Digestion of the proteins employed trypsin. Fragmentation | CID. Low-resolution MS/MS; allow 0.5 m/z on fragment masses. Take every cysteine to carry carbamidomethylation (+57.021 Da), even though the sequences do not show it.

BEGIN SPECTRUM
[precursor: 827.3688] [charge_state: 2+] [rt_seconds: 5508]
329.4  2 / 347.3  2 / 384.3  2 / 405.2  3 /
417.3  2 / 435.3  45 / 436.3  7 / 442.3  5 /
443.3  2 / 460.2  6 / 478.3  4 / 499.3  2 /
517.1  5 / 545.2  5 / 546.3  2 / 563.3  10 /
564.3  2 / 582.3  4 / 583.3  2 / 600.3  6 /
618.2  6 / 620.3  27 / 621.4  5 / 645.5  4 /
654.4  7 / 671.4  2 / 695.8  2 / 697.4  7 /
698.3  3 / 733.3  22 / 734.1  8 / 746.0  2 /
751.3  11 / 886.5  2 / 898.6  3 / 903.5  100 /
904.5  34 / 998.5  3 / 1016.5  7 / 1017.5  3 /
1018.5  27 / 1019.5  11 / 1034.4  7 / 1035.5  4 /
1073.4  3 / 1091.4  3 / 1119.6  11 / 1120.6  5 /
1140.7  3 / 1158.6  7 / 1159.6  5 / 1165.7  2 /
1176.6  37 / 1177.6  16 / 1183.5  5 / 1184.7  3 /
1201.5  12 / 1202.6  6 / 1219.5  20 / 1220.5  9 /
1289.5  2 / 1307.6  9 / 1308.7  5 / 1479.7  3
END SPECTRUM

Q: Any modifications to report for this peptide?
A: No, none to report.

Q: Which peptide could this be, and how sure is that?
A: STGTMGTDPWGQPYR, firm, 99%

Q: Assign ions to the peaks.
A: 347.3 b4, 417.3 y3-18, 435.3 y3, 436.3 y3 M+1, 460.2 b5-18, 478.3 b5, 563.3 y4, 564.3 y4 M+1, 618.2 b7-18, 620.3 y5, 621.4 y5 M+1, 654.4 y11^2+, 733.3 b8-18 or y13^2+, 751.3 b8, 886.5 y7-17, 903.5 y7, 904.5 y7 M+1, 1016.5 b10-18, 1017.5 b10-18 M+1, 1018.5 y8, 1019.5 y8 M+1, 1034.4 b10, 1035.5 b10 M+1, 1073.4 b11-18, 1091.4 b11, 1119.6 y9, 1120.6 y9 M+1, 1158.6 y10-18, 1176.6 y10, 1177.6 y10 M+1, 1201.5 b12-18, 1219.5 b12, 1220.5 b12 M+1, 1289.5 y11-18, 1307.6 y11, 1308.7 y11 M+1, 1479.7 b14

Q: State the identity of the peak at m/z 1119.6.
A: Ion: y9. m/z: 1119.6. Corresponds to the last 9 residues (TDPWGQPYR), charge 1+.

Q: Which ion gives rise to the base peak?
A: The ion y7 accounts for m/z 903.5: the last 7 residues (PWGQPYR), charge 1+.

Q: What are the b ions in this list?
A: b4, b5, b8, b10, b11, b12 and b14.